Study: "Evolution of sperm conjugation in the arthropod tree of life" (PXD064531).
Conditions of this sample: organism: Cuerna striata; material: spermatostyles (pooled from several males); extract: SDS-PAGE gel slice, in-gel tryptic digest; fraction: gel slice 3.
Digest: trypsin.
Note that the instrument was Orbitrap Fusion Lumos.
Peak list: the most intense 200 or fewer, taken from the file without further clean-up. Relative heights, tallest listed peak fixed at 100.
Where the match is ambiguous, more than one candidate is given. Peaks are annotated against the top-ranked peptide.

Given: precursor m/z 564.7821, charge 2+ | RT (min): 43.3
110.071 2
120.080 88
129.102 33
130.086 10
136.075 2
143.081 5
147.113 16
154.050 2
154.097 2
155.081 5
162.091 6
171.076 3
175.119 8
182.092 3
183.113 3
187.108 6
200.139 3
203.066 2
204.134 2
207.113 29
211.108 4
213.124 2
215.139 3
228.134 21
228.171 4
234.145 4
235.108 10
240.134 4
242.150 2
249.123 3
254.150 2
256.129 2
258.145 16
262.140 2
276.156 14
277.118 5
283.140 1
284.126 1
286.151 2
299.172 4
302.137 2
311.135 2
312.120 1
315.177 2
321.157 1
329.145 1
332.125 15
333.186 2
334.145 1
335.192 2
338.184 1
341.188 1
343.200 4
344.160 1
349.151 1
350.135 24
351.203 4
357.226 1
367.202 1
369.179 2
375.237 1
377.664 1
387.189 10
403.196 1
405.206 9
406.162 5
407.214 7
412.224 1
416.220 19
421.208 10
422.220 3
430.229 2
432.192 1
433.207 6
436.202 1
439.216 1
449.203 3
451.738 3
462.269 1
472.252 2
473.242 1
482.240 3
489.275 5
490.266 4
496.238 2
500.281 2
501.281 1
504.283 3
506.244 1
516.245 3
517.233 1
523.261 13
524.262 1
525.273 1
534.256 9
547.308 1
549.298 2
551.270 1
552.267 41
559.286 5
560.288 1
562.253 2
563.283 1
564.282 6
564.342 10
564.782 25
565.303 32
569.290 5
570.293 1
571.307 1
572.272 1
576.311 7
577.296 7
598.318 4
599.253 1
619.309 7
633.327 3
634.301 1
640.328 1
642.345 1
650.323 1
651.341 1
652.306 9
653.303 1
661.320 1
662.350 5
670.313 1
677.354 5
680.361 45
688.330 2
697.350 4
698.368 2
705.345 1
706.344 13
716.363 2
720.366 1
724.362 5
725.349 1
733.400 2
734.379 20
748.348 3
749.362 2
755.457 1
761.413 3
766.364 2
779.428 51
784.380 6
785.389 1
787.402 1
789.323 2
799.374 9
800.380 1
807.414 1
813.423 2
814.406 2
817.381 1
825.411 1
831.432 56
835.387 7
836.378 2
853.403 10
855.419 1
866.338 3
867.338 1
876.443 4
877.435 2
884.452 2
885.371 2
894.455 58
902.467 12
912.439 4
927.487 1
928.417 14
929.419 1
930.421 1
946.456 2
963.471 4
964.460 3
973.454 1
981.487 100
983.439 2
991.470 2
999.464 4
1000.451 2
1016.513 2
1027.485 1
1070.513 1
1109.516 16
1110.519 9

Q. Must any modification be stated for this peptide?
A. No, there is none to report.

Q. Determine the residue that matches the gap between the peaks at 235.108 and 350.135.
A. Peak-to-peak difference 115.027; matches aspartate (D), residue mass 115.027.

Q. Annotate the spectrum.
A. y1 +K at 147.113, y2 +E at 276.156, y4 +FE at 552.267, y5 +K at 680.361, y6 +V at 779.428, y7 +D at 894.455, y8 +S at 981.487, b2 +FS at 235.108, b3 +D at 350.135, b4 +V at 449.203, b5 +K at 577.296, b6 +F at 724.362, b7 +E at 853.403, y1-H2O at 129.102, y1-NH3 at 130.086, y2-H2O at 258.145, y3-H2O at 387.189, y4-H2O at 534.256, y5-H2O at 662.350, y6-H2O at 761.413, y7-H2O at 876.443, y7-NH3 at 877.435, y7-NH3 2+ at 439.216, y8-H2O at 963.471, y8-H2O 2+ at 482.240, b3-H2O at 332.125, b5-H2O at 559.286, b7-NH3 at 836.378, a2 at 207.113, a4 at 421.208, a7 at 825.411, p 2+ at 564.782, internal SD at 203.066, internal VK at 228.171, internal FE-CO at 249.123, internal FE at 277.118, internal SDV-H2O at 284.126, internal SDV at 302.137, internal DVK at 343.200, internal VKF at 375.237, internal FEE at 406.162, internal SDVK at 430.229, internal DVKF at 490.266, internal VKFE at 504.283, imm. F at 120.080, b5-H2O 13C at 560.288

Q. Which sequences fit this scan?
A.
#1 FSDVKFEEK: 0.99
Likely interfering peptide: LNAPGTSGVTGR [z=2] - y1 at 175.119, b2 at 228.134, b3 at 299.172, y3 at 333.186, y5 at 489.275, y6 at 576.311, y7 at 677.354, y8 at 734.379, y9 at 831.432, y10 at 902.467, y11 at 1016.513